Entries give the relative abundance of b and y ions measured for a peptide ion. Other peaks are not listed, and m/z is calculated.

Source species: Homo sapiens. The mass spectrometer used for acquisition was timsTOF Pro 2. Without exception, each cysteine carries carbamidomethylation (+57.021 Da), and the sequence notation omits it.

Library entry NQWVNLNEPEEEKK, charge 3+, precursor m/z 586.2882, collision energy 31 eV
275.208 49 y2
429.188 28 b3
533.293 31 y4
558.283 100 y9(2+)
642.299 46 b5
662.336 31 y5
664.838 56 y11(2+)
755.383 47 b6
757.878 88 y12(2+)
759.388 45 y6
888.431 46 y7

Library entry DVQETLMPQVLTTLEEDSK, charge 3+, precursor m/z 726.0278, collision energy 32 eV
343.161 60 b3
573.251 89 b5
607.257 51 y5
680.354 75 y12(2+)
686.336 28 b6
720.341 31 y6
745.874 100 y13(2+)
817.376 44 b7
821.389 47 y7
917.461 88 y16(2+)
922.436 58 y8
1134.589 38 y10
1355.688 42 b12
1359.700 46 y12

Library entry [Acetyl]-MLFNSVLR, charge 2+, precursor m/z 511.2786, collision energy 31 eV
287.142 26 b2
434.211 57 b3
474.303 31 y4
588.346 32 y5
735.415 100 y6
848.499 38 y7

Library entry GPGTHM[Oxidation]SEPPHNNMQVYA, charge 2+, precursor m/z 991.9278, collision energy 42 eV
450.210 78 b5
725.329 56 y6
813.320 42 b8
1073.483 100 y9
1170.536 94 y10

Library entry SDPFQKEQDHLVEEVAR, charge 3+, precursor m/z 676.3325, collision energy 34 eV
300.119 49 b3
345.224 41 y3
447.187 38 b4
474.267 39 y4
575.246 38 b5
598.307 40 y10(2+)
603.310 65 y5
606.768 47 b10(2+)
662.828 43 y11(2+)
663.310 35 b11(2+)
702.378 100 y6
726.876 88 y12(2+)
777.365 42 b13(2+)
790.905 48 y13(2+)
815.462 40 y7
864.439 59 y14(2+)
912.966 34 y15(2+)
952.521 38 y8
1067.548 7 y9
1075.469 41 b9
1195.607 34 y10
1212.528 21 b10
1324.649 16 y11
1452.744 18 y12

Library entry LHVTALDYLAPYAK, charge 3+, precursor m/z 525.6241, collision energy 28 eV
251.150 53 b2
350.219 45 b3
381.213 31 y3
451.266 46 b4
478.266 100 y4
522.303 36 b5
527.284 32 y9(2+)
549.303 33 y5
597.830 33 b11(2+)
635.388 30 b6
662.387 39 y6
750.414 46 b7
825.451 96 y7
913.478 26 b8
940.477 11 y8

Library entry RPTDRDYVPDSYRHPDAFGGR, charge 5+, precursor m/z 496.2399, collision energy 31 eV
289.162 42 y3
360.177 25 y7(2+)
371.186 53 b6(2+)
428.707 41 y8(2+)
436.230 54 y4
452.717 100 b7(2+)
470.236 6 b4
502.251 34 b8(2+)
506.757 52 y9(2+)
507.267 37 y5
608.291 69 b10(2+)
622.294 44 y6
689.318 41 y12(2+)
719.347 15 y7
737.845 50 y13(2+)
741.364 17 b6
811.390 26 b13(2+)
856.406 25 y8

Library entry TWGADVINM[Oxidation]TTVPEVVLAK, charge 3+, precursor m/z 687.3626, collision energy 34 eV
378.237 100 y7(2+)
416.193 41 b4
529.371 23 y5
531.220 43 b5
630.288 74 b6
658.413 31 y6
659.358 9 y12(2+)
743.372 34 b7
755.466 52 y7
857.415 14 b8
955.582 19 y9
1105.498 36 b10
1206.546 40 b11

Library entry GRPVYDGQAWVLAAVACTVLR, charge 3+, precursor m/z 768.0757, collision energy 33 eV
311.183 82 b3
387.271 43 y3
472.733 72 b9(2+)
488.319 73 y4
537.310 39 y10(2+)
565.773 100 b10(2+)
615.307 94 b11(2+)
648.350 61 y5
671.849 74 b12(2+)
707.367 25 b13(2+)
719.387 81 y6
742.886 57 b14(2+)
792.420 46 b15(2+)
818.455 43 y7
873.421 32 b8
889.492 59 y8
907.954 70 b17(2+)
944.458 10 b9
960.530 60 y9
1073.614 27 y10

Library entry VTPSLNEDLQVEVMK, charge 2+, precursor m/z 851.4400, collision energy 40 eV
278.153 85 y2
298.176 61 b3
377.222 100 y3
506.264 75 y4
605.333 34 y5
612.335 76 b6
741.378 52 b7
846.475 24 y7
961.502 44 y8
1090.545 37 y9
1317.672 34 y11